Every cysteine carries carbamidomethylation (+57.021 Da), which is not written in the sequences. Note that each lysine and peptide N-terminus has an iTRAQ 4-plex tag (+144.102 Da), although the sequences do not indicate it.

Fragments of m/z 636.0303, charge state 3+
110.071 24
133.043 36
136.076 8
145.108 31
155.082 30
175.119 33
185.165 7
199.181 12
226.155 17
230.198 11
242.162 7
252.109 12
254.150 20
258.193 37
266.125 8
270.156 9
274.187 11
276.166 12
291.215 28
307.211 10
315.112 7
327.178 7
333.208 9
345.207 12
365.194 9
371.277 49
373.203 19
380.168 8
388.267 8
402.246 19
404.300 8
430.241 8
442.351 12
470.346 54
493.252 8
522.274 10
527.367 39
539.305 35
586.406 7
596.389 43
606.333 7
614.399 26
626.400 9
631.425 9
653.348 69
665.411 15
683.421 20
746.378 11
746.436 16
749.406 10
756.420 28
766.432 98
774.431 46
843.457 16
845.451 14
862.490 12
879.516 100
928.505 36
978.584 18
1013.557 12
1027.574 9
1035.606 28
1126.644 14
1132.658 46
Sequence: LLVGSCPGVIINHQVR
Conf.: 99%
Close rivals: none found
Mods: only the fixed ones
Elemental formula: C81[13C]3H144N25[15N]O22S
Precursor mass error: -2.6 ppm
Intensity explained: 79%
Backbone bonds with an ion: 15 of 15
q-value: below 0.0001
Protein: Beta-1,4 N-acetylgalactosaminyltransferase 2 (B4galnt2, Q09199)
Protein positions: 452-467
Protein's organism: Mus musculus
Neutral mass: 1905.069 Da
Order not fixed by the main ion series: none
Ion assignments:
m/z 879.52: y7
m/z 766.43: y6
m/z 653.35: y5
m/z 470.35: b3
m/z 371.28: b2
m/z 1132.66: y10
m/z 774.43: b6
m/z 596.39: b5-H2O
m/z 527.37: b4
m/z 258.19: b1
m/z 928.51: b8
m/z 133.04: Imm-C(cam)
m/z 539.31: y4
m/z 175.12: y1
m/z 145.11: tag ion
m/z 155.08: internal PG
m/z 756.42: b6-H2O
m/z 1035.61: y9
m/z 614.40: b5
m/z 110.07: Imm-H
m/z 254.15: internal PGV
m/z 402.25: y3
m/z 978.58: y8
m/z 746.44: a6
m/z 442.35: a3
m/z 252.11: internal NH
m/z 862.49: y7-NH3
m/z 274.19: y2
m/z 230.20: a1
m/z 522.27: y4-NH3
m/z 749.41: y6-NH3
m/z 270.16: y4^2+
m/z 1027.57: b9
m/z 365.19: internal INH
m/z 266.13: internal HQ
m/z 493.25: internal INHQ
m/z 380.17: internal NHQ
m/z 327.18: y5^2+
m/z 586.41: a5
m/z 315.11: internal CPG

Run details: The biological material was derived from Mus musculus. Conditions of this sample: material: sperm; itraq mix: Cmtm4 knockout and wild type. Digested with trypsin. Instrument: Q Exactive.